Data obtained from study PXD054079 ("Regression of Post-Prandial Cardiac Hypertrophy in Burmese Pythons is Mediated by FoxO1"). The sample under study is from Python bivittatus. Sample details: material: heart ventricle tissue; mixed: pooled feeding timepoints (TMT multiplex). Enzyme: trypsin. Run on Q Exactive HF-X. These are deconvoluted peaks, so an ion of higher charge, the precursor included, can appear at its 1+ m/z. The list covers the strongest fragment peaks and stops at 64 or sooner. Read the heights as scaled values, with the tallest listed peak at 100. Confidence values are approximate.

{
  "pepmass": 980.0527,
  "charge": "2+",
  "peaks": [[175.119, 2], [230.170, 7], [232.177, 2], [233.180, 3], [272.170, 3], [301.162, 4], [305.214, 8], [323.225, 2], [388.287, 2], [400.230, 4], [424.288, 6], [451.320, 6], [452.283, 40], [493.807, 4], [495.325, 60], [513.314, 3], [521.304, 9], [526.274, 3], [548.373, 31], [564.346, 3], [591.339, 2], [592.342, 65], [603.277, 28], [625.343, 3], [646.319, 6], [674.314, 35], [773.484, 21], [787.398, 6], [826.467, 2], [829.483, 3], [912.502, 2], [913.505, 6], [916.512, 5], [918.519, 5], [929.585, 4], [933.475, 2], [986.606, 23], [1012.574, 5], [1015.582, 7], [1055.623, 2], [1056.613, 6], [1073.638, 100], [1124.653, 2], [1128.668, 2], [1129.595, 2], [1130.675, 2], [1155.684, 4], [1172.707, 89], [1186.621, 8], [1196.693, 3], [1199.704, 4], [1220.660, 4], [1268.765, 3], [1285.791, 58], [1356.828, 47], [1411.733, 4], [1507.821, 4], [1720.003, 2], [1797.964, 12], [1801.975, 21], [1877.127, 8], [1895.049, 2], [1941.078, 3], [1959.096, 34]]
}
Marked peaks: 301.162 = int SGR; 305.214 = cleaved tag; 400.230 = int VSGR; 424.288 = a1; 451.320 = y1; 452.283 = b1; 493.807 = y6^2; 548.373 = y2; 603.277 = b2; 646.319 = a3; 674.314 = b3; 773.484 = y4; 787.398 = b4; 929.585 = y5; 986.606 = y6; 1055.623 = y7-18; 1056.613 = y7-17; 1073.638 = y7; 1155.684 = y8-17; 1172.707 = y8; 1186.621 = b8; 1268.765 = y9-17; 1285.791 = y9; 1356.828 = y10; 1411.733 = b10; 1507.821 = y11; 1959.096 = prec
First choice: (+304.21)-FC(+47.98)AIVSGRPQPK(+304.21)
Certainty: probable
Alternatives: -
Formula: C74[13C]14H145N19[15N]4O24S
Theoretical neutral mass: 1958.0905 Da
Precursor mass error: +0.2 ppm
Intensity explained: 68%
Organism: Python bivittatus
Residues whose order the peaks leave open: P9-Q10